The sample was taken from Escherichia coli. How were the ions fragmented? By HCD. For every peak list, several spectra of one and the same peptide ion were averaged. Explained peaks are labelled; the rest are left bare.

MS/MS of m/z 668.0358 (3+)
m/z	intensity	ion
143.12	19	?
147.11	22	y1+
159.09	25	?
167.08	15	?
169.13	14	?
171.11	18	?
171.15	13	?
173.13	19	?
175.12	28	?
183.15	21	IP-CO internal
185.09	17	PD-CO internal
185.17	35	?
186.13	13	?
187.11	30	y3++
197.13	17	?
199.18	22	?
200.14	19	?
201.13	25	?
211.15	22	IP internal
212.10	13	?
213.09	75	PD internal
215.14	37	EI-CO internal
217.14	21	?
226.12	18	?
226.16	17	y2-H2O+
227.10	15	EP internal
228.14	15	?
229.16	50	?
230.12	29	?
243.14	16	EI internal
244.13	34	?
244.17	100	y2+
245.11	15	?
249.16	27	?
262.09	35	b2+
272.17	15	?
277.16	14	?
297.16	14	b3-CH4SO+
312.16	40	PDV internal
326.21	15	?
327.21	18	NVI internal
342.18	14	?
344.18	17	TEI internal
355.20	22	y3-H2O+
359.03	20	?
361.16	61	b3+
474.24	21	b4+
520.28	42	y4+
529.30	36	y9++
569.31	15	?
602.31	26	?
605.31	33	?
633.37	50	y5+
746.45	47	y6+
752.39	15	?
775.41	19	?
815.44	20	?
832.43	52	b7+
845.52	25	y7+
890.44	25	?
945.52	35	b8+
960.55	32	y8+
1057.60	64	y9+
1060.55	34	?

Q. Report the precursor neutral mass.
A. 2001.086 Da, found by subtracting 1.00728 from the m/z and multiplying the difference by 3.

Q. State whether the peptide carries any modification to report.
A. Yes, it bears oxidation on M1.

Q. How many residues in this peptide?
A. The peptide has 17 residues.

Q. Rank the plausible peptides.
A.
1. M(ox)NVIKTEIPDVLIFEPK | 99%